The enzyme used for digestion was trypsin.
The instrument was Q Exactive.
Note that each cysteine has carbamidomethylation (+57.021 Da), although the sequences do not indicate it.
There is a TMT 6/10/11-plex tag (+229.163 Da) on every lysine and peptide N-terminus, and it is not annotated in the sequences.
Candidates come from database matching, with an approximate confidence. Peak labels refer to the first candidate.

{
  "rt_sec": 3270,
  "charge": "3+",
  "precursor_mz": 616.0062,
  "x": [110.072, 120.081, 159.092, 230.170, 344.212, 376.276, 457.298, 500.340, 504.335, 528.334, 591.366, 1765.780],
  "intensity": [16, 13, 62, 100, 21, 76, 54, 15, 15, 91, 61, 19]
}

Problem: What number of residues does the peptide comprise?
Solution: Length: 12 residues.

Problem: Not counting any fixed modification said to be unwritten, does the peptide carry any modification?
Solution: No, none to report.

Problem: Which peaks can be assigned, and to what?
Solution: 376.276 (y1), 504.335 (y2), 591.366 (y3), 344.212 (b1), 457.298 (b2), 528.334 (b3), 500.340 (a3), 159.092 (Imm-W), 230.170 (whole tag)

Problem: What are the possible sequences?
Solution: NLAPTWDDLSQK
Match confidence: 99%
Close rivals: nothing close

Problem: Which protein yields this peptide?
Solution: Thioredoxin domain-containing protein 5 (txndc5, F1R184), residues 326 to 337.

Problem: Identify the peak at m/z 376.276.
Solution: The ion y1 accounts for m/z 376.276: the last residue (K), charge 1+.

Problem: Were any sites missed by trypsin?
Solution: Zero.

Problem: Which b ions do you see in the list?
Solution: b1, b2 and b3.